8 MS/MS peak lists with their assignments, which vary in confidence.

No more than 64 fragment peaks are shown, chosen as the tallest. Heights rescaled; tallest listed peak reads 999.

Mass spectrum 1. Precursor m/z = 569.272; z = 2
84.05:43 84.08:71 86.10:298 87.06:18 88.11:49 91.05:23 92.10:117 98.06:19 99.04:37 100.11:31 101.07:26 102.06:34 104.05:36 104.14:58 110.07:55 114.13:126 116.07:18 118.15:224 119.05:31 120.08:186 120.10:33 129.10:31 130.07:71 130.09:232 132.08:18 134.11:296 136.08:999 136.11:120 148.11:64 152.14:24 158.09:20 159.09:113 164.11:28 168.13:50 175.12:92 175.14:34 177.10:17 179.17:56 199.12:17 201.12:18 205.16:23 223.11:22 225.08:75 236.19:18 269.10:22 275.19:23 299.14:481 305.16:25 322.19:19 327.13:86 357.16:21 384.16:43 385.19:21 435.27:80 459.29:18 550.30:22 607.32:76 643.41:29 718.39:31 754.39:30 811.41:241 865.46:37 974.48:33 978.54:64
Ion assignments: 175.12 y1 +R | 322.19 y2 +F | 435.27 y3 +I | 550.30 y4 +D | 607.32 y5 +G | 754.39 y6 +F | 811.41 y7 +G | 974.48 y8 +Y | 327.13 b2 +YY | 384.16 b3 +G | 158.09 y1-NH3 | 305.16 y2-NH3 | 299.14 a2 | 86.10 immonium L/I | 120.08 immonium F | 136.08 immonium Y
Assignment: YYGFGDIFR [99%]
Modified residues: none; Monoisotopic mass: 1136.5291 Da; Share of listed intensity explained: 51%; From protein: ATP-dependent DNA helicase Q1 (RECQL, P46063); Precursor neutral mass: 1136.529 Da; Order not fixed by the main ion series: none

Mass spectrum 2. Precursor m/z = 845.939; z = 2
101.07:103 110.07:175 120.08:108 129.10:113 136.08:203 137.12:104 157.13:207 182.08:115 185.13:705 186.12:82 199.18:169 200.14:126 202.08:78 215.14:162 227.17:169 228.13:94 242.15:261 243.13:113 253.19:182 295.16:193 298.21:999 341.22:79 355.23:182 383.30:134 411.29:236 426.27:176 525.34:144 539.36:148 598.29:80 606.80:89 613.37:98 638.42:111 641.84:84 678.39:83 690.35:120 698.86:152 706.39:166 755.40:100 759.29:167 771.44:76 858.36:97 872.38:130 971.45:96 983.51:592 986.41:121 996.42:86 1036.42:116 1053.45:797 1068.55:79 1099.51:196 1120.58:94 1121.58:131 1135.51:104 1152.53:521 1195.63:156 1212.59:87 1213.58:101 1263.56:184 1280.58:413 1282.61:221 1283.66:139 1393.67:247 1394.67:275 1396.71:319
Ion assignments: 182.08 y1 +Y | 295.16 y2 +L | 996.42 y8 | 1053.45 y9 +G | 1152.53 y10 +V | 1280.58 y11 +Q | 1393.67 y12 +L | 185.13 b2 +LA | 298.21 b3 +I | 411.29 b4 +L | 539.36 b5 +Q | 638.42 b6 +V | 1195.63 b11 | 641.84 b12^2 +S | 1396.71 b13 +N | 698.86 b13^2 | 755.40 b14^2 +L | 1036.42 y9-NH3 | 1135.51 y10-NH3 | 1263.56 y11-NH3 | 690.35 b13-NH3^2 | 157.13 a2 | 383.30 a4 | 199.18 int IL-CO | 200.14 int QV-CO | 202.08 int SN | 227.17 int IL | 228.13 int QV | 242.15 int LQ | 341.22 int LQV | 355.23 int ILQ | 426.27 int AILQ | 101.07 immonium Q | 136.08 immonium Y | 1394.67 y12 13C
Assignment: LAILQVGNRDDSNLY [99%]
Modified residues: none; Monoisotopic mass: 1689.8686 Da; Share of listed intensity explained: 67%; From protein: C-1-tetrahydrofolate synthase, cytoplasmic (MTHFD1, P11586); Precursor neutral mass: 1689.863 Da; Order not fixed by the main ion series: L1-A2, N8-D11

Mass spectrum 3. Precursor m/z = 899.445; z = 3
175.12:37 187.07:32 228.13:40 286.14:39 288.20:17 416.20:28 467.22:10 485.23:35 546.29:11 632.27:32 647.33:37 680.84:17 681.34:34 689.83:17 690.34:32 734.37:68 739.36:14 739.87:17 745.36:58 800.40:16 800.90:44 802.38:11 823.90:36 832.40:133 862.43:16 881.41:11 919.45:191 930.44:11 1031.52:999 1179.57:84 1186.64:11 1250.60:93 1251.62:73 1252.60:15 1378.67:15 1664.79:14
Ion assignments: 175.12 y1 +R | 288.20 y2 +L | 546.29 y4 +EE | 647.33 y5 +T | 734.37 y6 +S | 862.43 y7 +Q | 919.45 y8 +G | 1179.57 y10 +M(+15.99)L | 1250.60 y11 +A | 1378.67 y12 +Q | 689.83 y12^2 | 739.36 y13^2 +V | 832.40 y15^2 +GE | 1664.79 b14 | 680.84 y12-H2O^2 | 800.40 y15-CH4SO^2 | 823.90 b14-H2O^2 | 1252.60 b22-H2O^2 | 286.14 int GEV
Assignment: C(+57.02)GRLVQYRGEVQAM(+15.99)LGQSTEELR [99%]
Modified residues: carbamidomethylation on C1 and oxidation on M14; Monoisotopic mass: 2695.3170 Da; Share of listed intensity explained: 37%; From protein: Apolipoprotein E (APOE, P02649); Precursor neutral mass: 2695.313 Da; Order not fixed by the main ion series: C1-R8, G9-E10

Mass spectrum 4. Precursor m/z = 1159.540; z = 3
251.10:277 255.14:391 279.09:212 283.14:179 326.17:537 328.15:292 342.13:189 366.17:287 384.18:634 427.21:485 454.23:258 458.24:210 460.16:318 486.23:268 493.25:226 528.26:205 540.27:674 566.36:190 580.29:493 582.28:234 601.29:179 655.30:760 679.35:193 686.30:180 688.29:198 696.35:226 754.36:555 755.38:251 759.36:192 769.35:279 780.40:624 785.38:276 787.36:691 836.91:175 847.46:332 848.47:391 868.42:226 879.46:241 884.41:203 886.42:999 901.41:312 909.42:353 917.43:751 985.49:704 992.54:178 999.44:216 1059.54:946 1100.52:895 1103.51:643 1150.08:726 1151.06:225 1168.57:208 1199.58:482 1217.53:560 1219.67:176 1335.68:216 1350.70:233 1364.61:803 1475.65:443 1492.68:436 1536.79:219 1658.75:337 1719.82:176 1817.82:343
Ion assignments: 255.14 y2 +VH | 384.18 y3 +E | 540.27 y5 +GV | 655.30 y6 +D | 754.36 y7 +V | 917.43 y8 +Y | 1103.51 y9 +W | 1364.61 y11 +FN | 1492.68 y12 +Q | 1817.82 y15 +PEV | 909.42 y15^2 | 328.15 b3 +TPE | 427.21 b4 +V | 528.26 b5 +T | 688.29 b6 +C(+57.02) | 787.36 b7 +V | 886.42 b8 +V | 985.49 b9 +V | 1100.52 b10 +D | 1199.58 b11 +V | 1658.75 b15 | 366.17 y3-H2O | 1475.65 y12-NH3 | 769.35 b7-H2O | 868.42 b8-H2O | 759.36 a7 | 326.17 int PEV | 342.13 int EDP | 454.23 int PEVQ | 458.24 int C(+57.02)VVV | 460.16 int SQED | 601.29 int PEVQF
Assignment: TPEVTC(+57.02)VVVDVSQEDPEVQFNWYVDGVEVH as its M+1 isotope [90%]
Modified residues: carbamidomethylation on C6; Monoisotopic mass: 3474.5926 Da; Share of listed intensity explained: 61%; From protein: Immunoglobulin heavy constant gamma 4 (IGHG4, P01861); Precursor neutral mass: 3475.598 Da (M+1 peak); Order not fixed by the main ion series: T1-E3, S12-D15, P16-V18, F20-N21, G26-V27, V29-H30

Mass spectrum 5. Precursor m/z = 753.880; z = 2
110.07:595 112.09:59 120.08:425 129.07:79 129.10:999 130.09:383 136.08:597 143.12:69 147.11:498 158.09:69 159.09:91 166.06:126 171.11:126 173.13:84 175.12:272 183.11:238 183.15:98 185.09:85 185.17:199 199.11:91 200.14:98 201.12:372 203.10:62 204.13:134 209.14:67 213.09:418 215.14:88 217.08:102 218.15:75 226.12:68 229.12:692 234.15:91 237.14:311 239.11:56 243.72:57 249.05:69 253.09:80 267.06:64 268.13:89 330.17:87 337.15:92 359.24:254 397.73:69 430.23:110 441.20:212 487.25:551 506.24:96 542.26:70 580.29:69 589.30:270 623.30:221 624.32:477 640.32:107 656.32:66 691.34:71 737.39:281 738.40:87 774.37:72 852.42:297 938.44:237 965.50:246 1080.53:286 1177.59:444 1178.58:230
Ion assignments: 147.11 y1 +K | 204.13 y2 +G | 430.23 y4 +PE | 487.25 y5 +G | 624.32 y6 +H | 737.39 y7 +I | 852.42 y8 +D | 965.50 y9 +I | 1080.53 y10 +D | 1177.59 y11 +P | 589.30 y11^2 | 229.12 b2 +ID | 330.17 b3 +T | 129.10 y1-H2O | 130.09 y1-NH3 | 580.29 y11-H2O^2 | 201.12 a2 | 171.11 int TP-CO | 185.09 int PD-CO | 199.11 int TP | 213.09 int PD | 217.08 int DT | 441.20 int PDID | 691.34 int PDIDIH | 110.07 immonium H
Assignment: IDTPDIDIHGPEGK [99%]
Modified residues: none; Monoisotopic mass: 1505.7362 Da; Share of listed intensity explained: 60%; From protein: Neuroblast differentiation-associated protein AHNAK (AHNAK, Q09666); Precursor neutral mass: 1505.745 Da; Order not fixed by the main ion series: I1-D2, P11-E12

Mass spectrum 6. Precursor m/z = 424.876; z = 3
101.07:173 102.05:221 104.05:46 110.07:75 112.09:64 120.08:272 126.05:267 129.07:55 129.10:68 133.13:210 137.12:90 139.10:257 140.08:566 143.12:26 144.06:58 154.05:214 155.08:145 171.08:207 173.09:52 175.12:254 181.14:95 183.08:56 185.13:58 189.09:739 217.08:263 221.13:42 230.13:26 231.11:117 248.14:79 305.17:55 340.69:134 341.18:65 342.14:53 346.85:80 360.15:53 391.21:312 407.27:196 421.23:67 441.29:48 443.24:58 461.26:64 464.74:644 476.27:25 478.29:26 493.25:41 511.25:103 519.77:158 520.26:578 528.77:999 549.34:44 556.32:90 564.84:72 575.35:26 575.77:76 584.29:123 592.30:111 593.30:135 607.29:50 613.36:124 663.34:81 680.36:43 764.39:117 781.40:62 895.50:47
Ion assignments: 175.12 y1 +R | 478.29 y3 +FR | 305.17 y4^2 +M | 680.36 y5 +A | 340.69 y5^2 | 781.40 y6 +T | 391.21 y6^2 | 464.74 y7^2 +F | 528.77 y8^2 +Q | 593.30 y9^2 +E | 217.08 b2 +SE | 461.26 y3-NH3 | 592.30 y4-NH3 | 663.34 y5-NH3 | 764.39 y6-NH3 | 519.77 y8-H2O^2 | 520.26 y8-NH3^2 | 584.29 y9-H2O^2 | 189.09 a2 | 155.08 int TA-H2O | 173.09 int TA | 101.07 immonium Q | 102.05 immonium E | 104.05 immonium M | 112.09 immonium R-NH3 | 120.08 immonium F
Assignment: SEQFTAMFRR [99%]
Modified residues: none; Monoisotopic mass: 1271.6081 Da; Share of listed intensity explained: 60%; Precursor neutral mass: 1271.606 Da; Order not fixed by the main ion series: F8-R9

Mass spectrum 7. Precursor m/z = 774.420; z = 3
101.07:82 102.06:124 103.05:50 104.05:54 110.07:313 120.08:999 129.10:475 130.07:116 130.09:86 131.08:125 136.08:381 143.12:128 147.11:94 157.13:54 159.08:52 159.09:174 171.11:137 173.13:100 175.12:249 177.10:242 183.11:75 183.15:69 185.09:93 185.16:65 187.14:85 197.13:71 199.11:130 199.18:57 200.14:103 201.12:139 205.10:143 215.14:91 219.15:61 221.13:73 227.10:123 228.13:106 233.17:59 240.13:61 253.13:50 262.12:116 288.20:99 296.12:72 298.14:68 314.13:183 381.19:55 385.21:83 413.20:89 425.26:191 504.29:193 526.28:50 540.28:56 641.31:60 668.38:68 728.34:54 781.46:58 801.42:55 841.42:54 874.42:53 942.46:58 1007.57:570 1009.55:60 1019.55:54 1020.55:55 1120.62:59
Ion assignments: 175.12 y1 +R | 288.20 y2 +L | 425.26 y3 +H | 540.28 y4 +D | 668.38 y5 +K | 781.46 y6 +L | 1007.57 y8 +PE | 504.29 y8^2 | 159.08 b2 +SA | 131.08 a2 | 228.13 a3 | 296.12 int PTD-H2O | 314.13 int PTD | 381.19 int KDH | 413.20 int PTDV | 526.28 int PTDVL | 641.31 int PTDVLD | 102.06 immonium E | 110.07 immonium H
Assignment: SAPTDVLDSLTTIPELKDHLR [90%]
Modified residues: none; Monoisotopic mass: 2320.2274 Da; Share of listed intensity explained: 33%; From protein: Fermitin family homolog 3 (FERMT3, Q86UX7); Precursor neutral mass: 2320.238 Da; Order not fixed by the main ion series: S1-A2, P3-I13, P14-E15

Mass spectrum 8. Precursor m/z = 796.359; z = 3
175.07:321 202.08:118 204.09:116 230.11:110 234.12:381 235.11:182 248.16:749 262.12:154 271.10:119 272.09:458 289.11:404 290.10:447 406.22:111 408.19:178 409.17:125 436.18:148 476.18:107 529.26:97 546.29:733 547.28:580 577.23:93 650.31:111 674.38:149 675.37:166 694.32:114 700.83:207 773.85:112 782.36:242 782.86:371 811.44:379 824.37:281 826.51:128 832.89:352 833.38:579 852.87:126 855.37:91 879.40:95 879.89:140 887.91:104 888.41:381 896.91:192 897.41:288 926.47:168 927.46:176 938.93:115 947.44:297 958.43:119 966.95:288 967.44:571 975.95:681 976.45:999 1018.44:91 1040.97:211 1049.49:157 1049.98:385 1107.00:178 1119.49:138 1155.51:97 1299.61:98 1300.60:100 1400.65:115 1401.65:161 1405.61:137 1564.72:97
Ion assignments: 248.16 y2 +TK | 546.29 y5 +PSN | 674.38 y6 +K | 811.44 y7 +H | 406.22 y7^2 | 926.47 y8 +D | 1299.61 y11 +C(+57.02)NV | 650.31 y11^2 | 1400.65 y12 +T | 700.83 y12^2 | 782.36 y13^2 +Y | 832.89 y14^2 +T | 896.91 y15^2 +Q | 947.44 y16^2 +T | 975.95 y17^2 +G | 1049.49 y18^2 +F | 1107.00 y19^2 +N(+0.98) | 175.07 b2 +SS | 290.10 b3 +N(+0.98) | 529.26 y5-NH3 | 773.85 y13-NH3^2 | 824.37 y14-NH3^2 | 887.91 y15-H2O^2 | 888.41 y15-NH3^2 | 938.93 y16-NH3^2 | 966.95 y17-H2O^2 | 967.44 y17-NH3^2 | 1040.97 y18-NH3^2 | 272.09 b3-H2O | 476.18 b5-H2O | 577.23 b6-H2O | 202.08 int SN | 230.11 int TQ | 782.86 y13^2 13C | 833.38 y14^2 13C | 897.41 y15^2 13C | 976.45 y17^2 13C | 1401.65 y12 13C
Assignment: SSN(+0.98)FGTQTYTC(+57.02)NVDHKPSNTK [60%]; else SSNFGTQ(+0.98)TYTC(+57.02)NVDHKPSNTK [25%]; else SSNFGTQTYTC(+57.02)NVDHKPSNTK as its M+1 isotope [15%]
From protein: Immunoglobulin heavy constant gamma 2 (IGHG2, P01859); Precursor neutral mass: 2386.055 Da

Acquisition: organism=Homo sapiens. Acquired with HCD fragmentation.